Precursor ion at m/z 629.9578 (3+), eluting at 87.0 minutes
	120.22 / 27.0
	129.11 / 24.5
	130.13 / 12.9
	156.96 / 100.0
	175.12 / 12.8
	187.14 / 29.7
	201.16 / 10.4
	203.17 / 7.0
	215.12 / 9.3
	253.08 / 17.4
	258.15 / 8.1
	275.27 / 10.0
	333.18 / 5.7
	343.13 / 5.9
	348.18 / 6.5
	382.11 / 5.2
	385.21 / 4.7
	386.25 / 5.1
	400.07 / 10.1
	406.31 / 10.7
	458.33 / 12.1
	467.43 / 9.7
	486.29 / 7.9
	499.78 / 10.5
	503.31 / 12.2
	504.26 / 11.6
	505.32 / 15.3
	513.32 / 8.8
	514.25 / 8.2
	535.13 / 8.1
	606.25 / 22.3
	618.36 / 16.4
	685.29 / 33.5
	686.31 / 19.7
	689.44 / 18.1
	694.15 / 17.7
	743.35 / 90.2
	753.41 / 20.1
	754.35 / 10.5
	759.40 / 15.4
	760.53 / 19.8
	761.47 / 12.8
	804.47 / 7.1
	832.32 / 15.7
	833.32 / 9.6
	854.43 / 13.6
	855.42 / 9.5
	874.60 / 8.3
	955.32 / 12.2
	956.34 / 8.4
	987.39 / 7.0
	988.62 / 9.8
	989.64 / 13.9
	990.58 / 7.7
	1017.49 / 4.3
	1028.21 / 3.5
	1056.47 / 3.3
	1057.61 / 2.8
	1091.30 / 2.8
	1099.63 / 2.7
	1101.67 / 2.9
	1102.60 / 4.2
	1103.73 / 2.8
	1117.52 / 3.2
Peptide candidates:
#1 HDFIGDFTTTFAEMQK (prob. 99%)
Calculated mass: 1886.8509 Da; Share of listed intensity explained: 39%; Backbone bonds with an ion: 12 of 15; Source protein: Copine-7 (Cpne7, Q0VE82); Protein positions: 237-252
Identified fragments:
	120.22 / 27.0 (immonium F)
	129.11 / 24.5 (y1-H2O)
	130.13 / 12.9 (?)
	156.96 / 100.0 (?)
	175.12 / 12.8 (?)
	187.14 / 29.7 (?)
	201.16 / 10.4 (?)
	203.17 / 7.0 (?)
	215.12 / 9.3 (?)
	253.08 / 17.4 (b2)
	258.15 / 8.1 (y2-NH3)
	275.27 / 10.0 (y2)
	333.18 / 5.7 (?)
	343.13 / 5.9 (b6^2)
	348.18 / 6.5 (?)
	382.11 / 5.2 (b3-H2O)
	385.21 / 4.7 (?)
	386.25 / 5.1 (?)
	400.07 / 10.1 (b3)
	406.31 / 10.7 (y3)
	458.33 / 12.1 (b8-H2O^2)
	467.43 / 9.7 (b8^2)
	486.29 / 7.9 (?)
	499.78 / 10.5 (?)
	503.31 / 12.2 (?)
	504.26 / 11.6 (?)
	505.32 / 15.3 (?)
	513.32 / 8.8 (b4)
	514.25 / 8.2 (?)
	535.13 / 8.1 (y4)
	606.25 / 22.3 (y5)
	618.36 / 16.4 (?)
	685.29 / 33.5 (b6)
	686.31 / 19.7 (b6 iso1)
	689.44 / 18.1 (?)
	694.15 / 17.7 (?)
	743.35 / 90.2 (?)
	753.41 / 20.1 (y6)
	754.35 / 10.5 (y6 iso1)
	759.40 / 15.4 (?)
	760.53 / 19.8 (?)
	761.47 / 12.8 (?)
	804.47 / 7.1 (?)
	832.32 / 15.7 (b7)
	833.32 / 9.6 (b7 iso1)
	854.43 / 13.6 (y7)
	855.42 / 9.5 (y7 iso1)
	874.60 / 8.3 (?)
	955.32 / 12.2 (y8)
	956.34 / 8.4 (y8 iso1)
	987.39 / 7.0 (?)
	988.62 / 9.8 (?)
	989.64 / 13.9 (?)
	990.58 / 7.7 (?)
	1017.49 / 4.3 (?)
	1028.21 / 3.5 (?)
	1056.47 / 3.3 (y9)
	1057.61 / 2.8 (y9 iso1)
	1091.30 / 2.8 (?)
	1099.63 / 2.7 (?)
	1101.67 / 2.9 (?)
	1102.60 / 4.2 (?)
	1103.73 / 2.8 (?)
	1117.52 / 3.2 (b10-H2O)

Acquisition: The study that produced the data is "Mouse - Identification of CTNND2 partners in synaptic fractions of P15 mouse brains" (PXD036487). The origin of the sample is Mus musculus. enzyme=trypsin. Data were collected with HCD fragmentation on Orbitrap Fusion. Fragment masses are of low resolution, good to about 0.5 m/z.